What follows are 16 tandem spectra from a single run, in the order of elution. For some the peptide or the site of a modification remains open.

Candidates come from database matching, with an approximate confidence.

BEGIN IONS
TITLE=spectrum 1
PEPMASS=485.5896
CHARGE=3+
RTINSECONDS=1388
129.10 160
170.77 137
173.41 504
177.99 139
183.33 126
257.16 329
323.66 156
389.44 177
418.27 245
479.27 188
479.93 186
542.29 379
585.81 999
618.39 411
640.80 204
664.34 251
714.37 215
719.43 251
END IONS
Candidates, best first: {"GGGLSGAQIHAM[Oxidation]ALR": "weak"}
Explained peaks:
585.81,y11^2+
542.29,y10^2+
714.37,y6

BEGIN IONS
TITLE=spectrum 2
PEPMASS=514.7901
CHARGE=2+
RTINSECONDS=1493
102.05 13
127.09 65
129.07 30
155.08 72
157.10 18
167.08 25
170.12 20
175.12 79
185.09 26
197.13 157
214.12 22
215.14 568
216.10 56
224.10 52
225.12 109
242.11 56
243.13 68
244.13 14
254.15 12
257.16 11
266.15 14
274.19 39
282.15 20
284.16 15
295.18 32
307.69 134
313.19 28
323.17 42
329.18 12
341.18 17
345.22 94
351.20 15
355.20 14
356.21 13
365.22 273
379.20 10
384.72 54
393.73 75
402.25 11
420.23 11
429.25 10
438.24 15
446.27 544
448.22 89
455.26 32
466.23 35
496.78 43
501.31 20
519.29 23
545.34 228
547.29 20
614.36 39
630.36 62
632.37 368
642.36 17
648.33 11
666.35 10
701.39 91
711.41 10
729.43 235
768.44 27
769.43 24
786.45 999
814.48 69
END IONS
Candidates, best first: {"EIGPSVTAVR": "very strong"}
Explained peaks:
786.45,y8
215.14,a2
446.27,y4
632.37,y6
365.22,y7^2+
729.43,y7
545.34,y5
307.69,y6-H2O^2+
225.12,b2-H2O
345.22,y3
175.12,y1
393.73,y8^2+
155.08,GP internal
243.13,b2
127.09,GP-CO internal
242.11,GPS internal
384.72,y8-H2O^2+
224.10,GPS-H2O internal
614.36,y6-H2O
274.19,y2
466.23,b5-H2O
768.44,y8-H2O
185.09,PS internal
167.08,PS-H2O internal
769.43,y8-NH3
282.15,b3-H2O
157.10,PS-CO internal
341.18,GPSV internal
284.16,PSV internal
355.20,IGPS internal
266.15,PSV-H2O internal
356.21,y7-H2O^2+
102.05,a1
257.16,y2-NH3
429.25,y4-NH3
379.20,b4-H2O
711.41,y7-H2O
666.35,b7-H2O

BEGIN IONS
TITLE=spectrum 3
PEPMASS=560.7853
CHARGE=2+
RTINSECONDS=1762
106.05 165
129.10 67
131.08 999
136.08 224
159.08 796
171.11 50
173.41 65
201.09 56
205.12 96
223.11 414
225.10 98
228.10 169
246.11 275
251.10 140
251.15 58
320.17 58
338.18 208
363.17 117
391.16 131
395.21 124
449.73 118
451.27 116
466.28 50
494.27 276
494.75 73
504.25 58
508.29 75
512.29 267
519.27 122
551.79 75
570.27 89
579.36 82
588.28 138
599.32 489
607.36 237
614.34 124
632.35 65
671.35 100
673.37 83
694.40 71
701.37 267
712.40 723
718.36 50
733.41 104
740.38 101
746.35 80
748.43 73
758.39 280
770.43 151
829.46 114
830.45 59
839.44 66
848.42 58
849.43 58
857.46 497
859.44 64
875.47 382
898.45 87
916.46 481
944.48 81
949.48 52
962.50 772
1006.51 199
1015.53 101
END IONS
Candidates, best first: {"SASYLSHLGVS": "very strong"}
Explained peaks:
131.08,a2
159.08,b2
962.50,y9
712.40,y7
857.46,y8-H2O
599.32,y6
916.46,b9
223.11,SY-CO internal
875.47,y8
494.27,y5-H2O
246.11,b3
512.29,y5
136.08,imm Y
338.18,LSH internal
228.10,b3-H2O
106.05,y1
251.10,SY internal
391.16,b4-H2O
395.21,SHLG internal
449.73,b9-H2O^2+
451.27,LSHL internal
1015.53,b10
225.10,SH internal
205.12,y2
898.45,b9-H2O
944.48,y9-H2O
746.35,b7
551.79,p-H2O^2+
694.40,y7-H2O
859.44,b8
251.15,HL internal
320.17,LSH-H2O internal
504.25,b5-H2O
171.11,LG internal
718.36,a7

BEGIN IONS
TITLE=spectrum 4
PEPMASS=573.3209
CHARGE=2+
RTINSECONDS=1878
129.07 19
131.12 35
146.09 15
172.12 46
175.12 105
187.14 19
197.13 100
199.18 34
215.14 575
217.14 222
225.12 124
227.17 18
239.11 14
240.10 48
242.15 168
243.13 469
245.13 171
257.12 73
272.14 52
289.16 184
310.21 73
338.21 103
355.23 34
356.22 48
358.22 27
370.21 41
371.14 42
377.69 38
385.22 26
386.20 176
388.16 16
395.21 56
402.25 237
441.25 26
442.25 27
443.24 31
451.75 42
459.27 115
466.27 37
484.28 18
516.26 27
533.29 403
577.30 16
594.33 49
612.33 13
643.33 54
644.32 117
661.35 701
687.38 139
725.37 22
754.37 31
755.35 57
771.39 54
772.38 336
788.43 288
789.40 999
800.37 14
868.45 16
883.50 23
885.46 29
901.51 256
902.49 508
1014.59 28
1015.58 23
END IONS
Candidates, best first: {"MLLTIDGQVR": "very strong"}
Explained peaks:
788.43,y7
901.51,y8
402.25,y3
217.14,a2
386.20,y7-NH3^2+
245.13,b2
687.38,b6
459.27,b4
175.12,y1
771.39,y7-NH3
1014.59,y9
442.25,y8-H2O^2+
358.22,b3
441.25,b4-H2O
385.22,y3-NH3
883.50,y8-H2O
Probable second peptide in the scan: ELIQQMLNR/2 at m/z 572.81, with b2 243.13, y2 289.16, b3 356.22, y4 533.29, b5 612.33, y5 661.35, y6 789.40, y7 902.49, y8 1015.58

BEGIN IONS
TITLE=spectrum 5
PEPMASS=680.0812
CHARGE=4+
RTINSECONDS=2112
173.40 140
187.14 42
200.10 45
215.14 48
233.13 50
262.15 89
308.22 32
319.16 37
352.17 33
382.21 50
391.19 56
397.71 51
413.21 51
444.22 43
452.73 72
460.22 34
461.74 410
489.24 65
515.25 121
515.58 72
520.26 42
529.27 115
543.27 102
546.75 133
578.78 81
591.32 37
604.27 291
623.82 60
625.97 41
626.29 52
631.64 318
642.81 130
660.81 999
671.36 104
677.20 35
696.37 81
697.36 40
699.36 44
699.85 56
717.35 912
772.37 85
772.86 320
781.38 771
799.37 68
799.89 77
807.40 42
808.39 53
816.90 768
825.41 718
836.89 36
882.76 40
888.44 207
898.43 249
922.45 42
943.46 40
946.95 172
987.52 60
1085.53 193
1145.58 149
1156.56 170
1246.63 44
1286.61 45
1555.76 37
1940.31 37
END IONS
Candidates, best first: {"AGGPVKGEEPYAQLIDDVTRDDQSR via the M+1 peak": "strong"}
Explained peaks:
825.41,b9
461.74,b10^2+
772.86,y13-NH3^2+ isotope
1085.53,b11
1156.56,b12
642.81,b13^2+
543.27,b11^2+
262.15,y2
772.37,y13-NH3^2+
578.78,b12^2+
696.37,b8
452.73,b10-H2O^2+
699.85,b14^2+ isotope
808.39,b9-NH3
413.21,b9^2+
382.21,b5
699.36,b14^2+
807.40,b9-H2O

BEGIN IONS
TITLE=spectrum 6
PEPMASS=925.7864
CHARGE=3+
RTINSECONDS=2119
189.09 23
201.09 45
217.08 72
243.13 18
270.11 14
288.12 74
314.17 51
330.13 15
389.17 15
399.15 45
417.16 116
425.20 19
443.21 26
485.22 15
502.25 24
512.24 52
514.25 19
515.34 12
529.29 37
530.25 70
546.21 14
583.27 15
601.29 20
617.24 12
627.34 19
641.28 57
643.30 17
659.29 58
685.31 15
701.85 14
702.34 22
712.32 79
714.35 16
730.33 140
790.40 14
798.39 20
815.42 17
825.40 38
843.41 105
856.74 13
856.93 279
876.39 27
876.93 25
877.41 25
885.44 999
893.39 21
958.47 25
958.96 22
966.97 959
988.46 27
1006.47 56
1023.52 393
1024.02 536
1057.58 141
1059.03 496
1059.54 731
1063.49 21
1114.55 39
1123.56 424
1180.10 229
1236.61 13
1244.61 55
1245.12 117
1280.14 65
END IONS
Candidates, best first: {"SEAELEALYGPNVTEDGIGGEEALRR": "strong"}
Explained peaks:
885.44,y17^2+
966.97,y18^2+
1059.54,y20^2+ isotope
1024.02,y19^2+ isotope
1059.03,y20^2+
1123.56,y21^2+
1023.52,y19^2+
856.93,y16^2+
1180.10,y22^2+
1057.58,y10
730.33,b7
1245.12,y23^2+ isotope
417.16,b4
843.41,b8
712.32,b7-H2O
288.12,b3
217.08,b2
530.25,b5
1280.14,y24^2+
659.29,b6
641.28,b6-H2O
1006.47,b9
1244.61,y23^2+
512.24,b5-H2O
314.17,AEL internal
201.09,EA internal
399.15,b4-H2O
1114.55,y21-H2O^2+
825.40,b8-H2O
529.29,y10^2+
988.46,b9-H2O
443.21,EAEL internal
876.93,y17-NH3^2+
502.25,a5
189.09,a2
1063.49,b10
243.13,EL internal
815.42,a8
330.13,EAE internal
389.17,a4
701.85,y13^2+
270.11,b3-H2O
515.34,y4

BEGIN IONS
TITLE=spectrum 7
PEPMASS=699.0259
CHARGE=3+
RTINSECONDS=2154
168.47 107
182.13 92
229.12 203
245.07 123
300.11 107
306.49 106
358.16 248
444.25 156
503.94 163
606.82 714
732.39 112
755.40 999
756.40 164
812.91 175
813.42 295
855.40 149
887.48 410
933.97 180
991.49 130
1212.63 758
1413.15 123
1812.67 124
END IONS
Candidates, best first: {"IDELDPSIPVVVHC[Carbamidomethyl]AAGFR": "strong"}
Explained peaks:
755.40,y14^2+
1212.63,y11
606.82,y11^2+
358.16,b3
229.12,b2
933.97,y17^2+
812.91,y15^2+
991.49,y18^2+
245.07,DE internal

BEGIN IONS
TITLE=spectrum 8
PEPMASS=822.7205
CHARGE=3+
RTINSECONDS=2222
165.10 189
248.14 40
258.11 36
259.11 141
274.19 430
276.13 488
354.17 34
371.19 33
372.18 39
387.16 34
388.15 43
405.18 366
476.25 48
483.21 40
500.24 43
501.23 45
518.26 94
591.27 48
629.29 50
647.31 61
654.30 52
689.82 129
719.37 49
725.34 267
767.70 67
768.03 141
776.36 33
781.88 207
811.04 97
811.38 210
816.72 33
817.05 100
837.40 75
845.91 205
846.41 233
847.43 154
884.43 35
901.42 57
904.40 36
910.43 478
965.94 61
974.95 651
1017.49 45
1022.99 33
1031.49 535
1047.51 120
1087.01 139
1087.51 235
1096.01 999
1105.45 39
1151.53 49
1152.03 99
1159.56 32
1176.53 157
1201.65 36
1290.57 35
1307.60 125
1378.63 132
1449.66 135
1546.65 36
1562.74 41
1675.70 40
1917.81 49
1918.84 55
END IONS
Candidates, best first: {"FQELEEQLAAMEAEGAKDSDVR": "very strong"}
Explained peaks:
1096.01,y20^2+
974.95,y18^2+
1031.49,y19^2+
276.13,b2
910.43,y17^2+
274.19,y2
405.18,b3
725.34,y14^2+
1087.51,y20-H2O^2+ isotope
846.41,y16^2+ isotope
781.88,y15^2+
845.91,y16^2+
847.43,y8
259.11,b2-NH3
1087.01,y20-H2O^2+
1449.66,y14
1378.63,y13
689.82,y13^2+
1307.60,y12
1047.51,y10
817.05,p-NH3^3+
1152.03,y21-NH3^2+ isotope
518.26,b4
837.40,y16-NH3^2+
965.94,y18-H2O^2+
647.31,b5
901.42,y17-H2O^2+
654.30,y12^2+
719.37,y6
1151.53,y21-NH3^2+
591.27,y5
476.25,y4
501.23,b4-NH3
1017.49,b8
500.24,QELE internal
388.15,b3-NH3
1562.74,y15
248.14,a2
258.11,QE internal
904.40,b7
1290.57,y12-NH3
1022.99,y19-NH3^2+
371.19,QEL internal
816.72,p-H2O^3+
1159.56,b10

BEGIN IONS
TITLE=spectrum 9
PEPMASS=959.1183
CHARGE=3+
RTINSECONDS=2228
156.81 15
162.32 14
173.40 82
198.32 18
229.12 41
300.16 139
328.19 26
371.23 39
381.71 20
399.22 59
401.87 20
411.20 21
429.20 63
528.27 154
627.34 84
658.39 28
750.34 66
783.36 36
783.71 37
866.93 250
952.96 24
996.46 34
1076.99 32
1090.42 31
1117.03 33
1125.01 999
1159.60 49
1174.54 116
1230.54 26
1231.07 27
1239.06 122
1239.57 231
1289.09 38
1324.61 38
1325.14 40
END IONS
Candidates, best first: {"VEAVEVPC[Carbamidomethyl]SGDPFDVDTREDLEQLR": "strong"}
Explained peaks:
1125.01,y19^2+
866.93,y14^2+
1239.57,y21^2+ isotope
528.27,b5
300.16,b3
1239.06,y21^2+
1174.54,y20^2+
627.34,b6
429.20,EAVE internal
399.22,b4
1159.60,y9
229.12,b2
371.23,a4
996.46,y17^2+
658.39,y5
1230.54,b22^2+
328.19,VEV internal
952.96,y16^2+

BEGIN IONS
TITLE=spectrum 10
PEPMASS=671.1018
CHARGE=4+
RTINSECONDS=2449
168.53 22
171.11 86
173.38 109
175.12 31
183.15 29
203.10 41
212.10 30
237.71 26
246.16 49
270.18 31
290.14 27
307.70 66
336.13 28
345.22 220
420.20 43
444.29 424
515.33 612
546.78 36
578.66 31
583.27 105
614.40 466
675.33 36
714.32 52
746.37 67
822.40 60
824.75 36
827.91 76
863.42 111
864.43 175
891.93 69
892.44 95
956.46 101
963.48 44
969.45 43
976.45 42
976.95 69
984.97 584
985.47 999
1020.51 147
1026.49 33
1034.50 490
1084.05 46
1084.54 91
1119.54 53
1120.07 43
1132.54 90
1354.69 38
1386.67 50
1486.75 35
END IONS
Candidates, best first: {"NPAHYPLAVEYVHYAGEGVVAVVAR": "very strong"}
Explained peaks:
985.47,b18^2+ isotope
515.33,y5
984.97,b18^2+
1034.50,b19^2+
614.40,y6
444.29,y4
345.22,y3
864.43,b8
863.42,b15^2+
583.27,b5
956.46,b17^2+
892.44,b16^2+ isotope
1084.54,b20^2+ isotope
171.11,AV internal
827.91,b14^2+
891.93,b16^2+
976.95,b18-NH3^2+ isotope
746.37,b13^2+
307.70,y6^2+
1119.54,b21^2+
246.16,y2
1084.05,b20^2+
420.20,b4
976.45,b18-NH3^2+
1354.69,b12
546.78,b10^2+
270.18,VVA internal
175.12,y1
212.10,b2

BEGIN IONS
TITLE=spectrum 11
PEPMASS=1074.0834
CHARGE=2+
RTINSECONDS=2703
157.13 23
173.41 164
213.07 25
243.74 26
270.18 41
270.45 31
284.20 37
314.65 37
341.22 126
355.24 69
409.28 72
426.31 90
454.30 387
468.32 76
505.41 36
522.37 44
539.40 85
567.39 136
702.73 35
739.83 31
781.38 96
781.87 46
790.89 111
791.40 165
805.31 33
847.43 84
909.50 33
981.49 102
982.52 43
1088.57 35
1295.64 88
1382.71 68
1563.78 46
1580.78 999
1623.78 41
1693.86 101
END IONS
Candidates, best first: {"AIVGLLPTSGGTVSLFGDDVTK": "strong"}
Explained peaks:
1580.78,y16
454.30,b5
567.39,b6
341.22,b4
790.89,y16^2+
981.49,y9
1693.86,y17
781.38,y7
426.31,a5
1295.64,y13
539.40,a6
847.43,y17^2+
270.18,IVG internal
284.20,b3
157.13,a2

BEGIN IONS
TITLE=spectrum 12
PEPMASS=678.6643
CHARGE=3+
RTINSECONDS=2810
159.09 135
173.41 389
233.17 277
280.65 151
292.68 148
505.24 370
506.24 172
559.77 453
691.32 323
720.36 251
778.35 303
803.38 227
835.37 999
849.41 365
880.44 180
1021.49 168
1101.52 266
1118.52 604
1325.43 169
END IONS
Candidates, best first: {"LFFTYMLPSVGSWSAGDR": "strong"}
Explained peaks:
835.37,y8
1118.52,y11
559.77,y11^2+
505.24,y5
691.32,y6
778.35,y7
233.17,a2
803.38,b6
159.09,imm W

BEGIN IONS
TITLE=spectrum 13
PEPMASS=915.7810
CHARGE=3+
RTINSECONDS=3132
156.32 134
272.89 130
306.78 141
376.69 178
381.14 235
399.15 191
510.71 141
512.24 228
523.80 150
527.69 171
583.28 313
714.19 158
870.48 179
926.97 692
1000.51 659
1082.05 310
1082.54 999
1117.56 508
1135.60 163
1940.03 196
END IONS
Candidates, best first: {"[Gln->pyro-Glu]-QASELAYFPLWSYAHQPAVELADR": "strong"}
Explained peaks:
926.97,y16^2+
1000.51,y17^2+
1117.56,y19^2+
583.28,b6
1082.05,y18^2+
381.14,b4-H2O
512.24,b5
399.15,b4
870.48,y8
1135.60,y10

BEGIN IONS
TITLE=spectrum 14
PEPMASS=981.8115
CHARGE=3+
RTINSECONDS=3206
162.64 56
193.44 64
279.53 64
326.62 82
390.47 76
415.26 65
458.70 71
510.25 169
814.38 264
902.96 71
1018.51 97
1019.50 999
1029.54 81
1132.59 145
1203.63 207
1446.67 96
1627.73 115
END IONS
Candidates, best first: {"YFSENPLYDEIGQAIAIPEWTYPAR": "weak"}
Explained peaks:
1019.50,y8
1203.63,y10
510.25,y8^2+
1132.59,y9
1627.73,b14

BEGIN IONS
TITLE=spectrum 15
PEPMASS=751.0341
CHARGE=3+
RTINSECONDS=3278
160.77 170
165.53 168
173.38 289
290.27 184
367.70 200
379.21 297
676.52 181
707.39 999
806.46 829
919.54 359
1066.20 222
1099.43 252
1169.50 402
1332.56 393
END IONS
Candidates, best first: {"ADGYGFQVEMAYLVSQLGFR": "strong"}
Explained peaks:
707.39,y6
806.46,y7
1169.50,b11
1332.56,b12
919.54,y8
379.21,y3

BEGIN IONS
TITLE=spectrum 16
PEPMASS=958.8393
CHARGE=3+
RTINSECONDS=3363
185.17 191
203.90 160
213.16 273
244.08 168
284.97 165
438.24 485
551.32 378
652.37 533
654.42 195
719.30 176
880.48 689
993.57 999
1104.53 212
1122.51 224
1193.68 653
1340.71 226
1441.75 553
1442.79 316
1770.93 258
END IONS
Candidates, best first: {"IVVTGLASAYETEVTM[Oxidation]SLLDLTLYQK": "strong"}
Explained peaks:
993.57,y8
880.48,y7
1193.68,y10
1441.75,y12
652.37,y5
438.24,y3
551.32,y4
213.16,b2
1770.93,y15
1340.71,y11
654.42,b7
185.17,a2

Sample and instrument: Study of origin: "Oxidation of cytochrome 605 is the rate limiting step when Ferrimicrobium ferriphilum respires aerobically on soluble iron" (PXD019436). In terms of species, the sample is from Ferrimicrobium acidiphilum DSM 19497. Recorded for this sample: strain: DSM 19497; material: cells. Enzyme used for proteolysis: trypsin. How were the spectra acquired? On Orbitrap Fusion, using HCD.